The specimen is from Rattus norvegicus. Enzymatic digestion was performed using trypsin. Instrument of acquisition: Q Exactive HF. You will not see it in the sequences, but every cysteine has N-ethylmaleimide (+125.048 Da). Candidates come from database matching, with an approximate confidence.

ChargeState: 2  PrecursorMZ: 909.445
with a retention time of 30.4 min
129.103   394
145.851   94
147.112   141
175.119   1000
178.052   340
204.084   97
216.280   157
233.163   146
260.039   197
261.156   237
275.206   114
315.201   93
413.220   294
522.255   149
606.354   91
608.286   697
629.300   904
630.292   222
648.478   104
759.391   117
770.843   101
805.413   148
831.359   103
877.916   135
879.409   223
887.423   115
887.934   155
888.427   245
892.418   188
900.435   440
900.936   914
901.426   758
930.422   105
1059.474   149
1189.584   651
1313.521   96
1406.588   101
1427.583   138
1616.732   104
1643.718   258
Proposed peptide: FIINDREVSDSETHR [99%]
Modified residues: none; Calculated mass: 1816.8704 Da; Share of listed intensity explained: 56%; Cleavages seen: 8 of 14; Protein match: Myomesin 2 (Myom2, A0A8I6AC90); Protein positions: 1108-1122; Organism: Rattus norvegicus; Order not fixed by the main ion series: F1-I2, I3-D5, S9-D10, S11-E12, T13-H14
Matched peaks: 175.119 (y1); 233.163 (a2); 261.156 (b2); 413.220 (y3); 608.286 (y10++); 629.300 (y5); 630.292 (b11-NH3++); 770.843 (y13-NH3++); 831.359 (y7); 900.435 (precursor-H2O++); 900.936 (precursor-NH3++); 930.422 (y8); 1059.474 (y9); 1189.584 (b10)